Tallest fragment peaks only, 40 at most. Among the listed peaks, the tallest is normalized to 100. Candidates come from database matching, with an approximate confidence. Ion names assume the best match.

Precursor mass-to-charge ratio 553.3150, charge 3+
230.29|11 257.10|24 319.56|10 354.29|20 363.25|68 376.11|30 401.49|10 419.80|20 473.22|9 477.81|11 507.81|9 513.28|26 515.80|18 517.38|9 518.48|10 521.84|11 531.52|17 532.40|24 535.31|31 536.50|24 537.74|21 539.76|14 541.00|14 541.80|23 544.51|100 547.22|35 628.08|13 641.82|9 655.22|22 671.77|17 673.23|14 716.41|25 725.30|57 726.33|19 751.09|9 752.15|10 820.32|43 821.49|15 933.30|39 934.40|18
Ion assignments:
mz,ion
257.10,y2++
363.25,y4++ or y7+++
376.11,y1
419.80,y5++
513.28,y2
515.80,b7++
547.22,precursor-H2O+++
641.82,b9++
655.22,b4-H2O
673.23,b4
725.30,y4
726.33,y4 isotope
820.32,b5
821.49,b5 isotope
933.30,b6
934.40,b6 isotope
Peptide matches: {"[+229.1629]-DNLTFLPDHK[+229.1629]": 0.99}
Modifications: a TMT 6/10/11-plex tag on the N-terminus and a TMT 6/10/11-plex tag on K10 | Formula: C70[13C]8H122N16[15N]2O21 | Monoisotopic mass: 1656.9241 Da | Bond coverage: 6 of 9 | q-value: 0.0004 | From protein: Cadherin-related family member 5 (Cdhr5, Q8VHF2) | Protein positions: 686-695 | Observed mass: 1656.923 Da | Stretches of unproven order: D1-T4

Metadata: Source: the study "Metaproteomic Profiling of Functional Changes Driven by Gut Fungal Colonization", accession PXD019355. In terms of species, the sample is from Mus musculus. Gnotobiotic mice were colonized with a bacterial consortium, a fungal consortium, both, or kept germ-free to study how gut fungi change the host proteome. Jejunal tissue was analysed with TMT 6-plex labelling, with several samples mixed in each run. Conditions of this sample: material: jejunal tissue. The sample was digested using trypsin. Fragmentation was carried out by CID, with Orbitrap Fusion Lumos as the instrument. The fragment scans are low resolution (about ±0.5 m/z).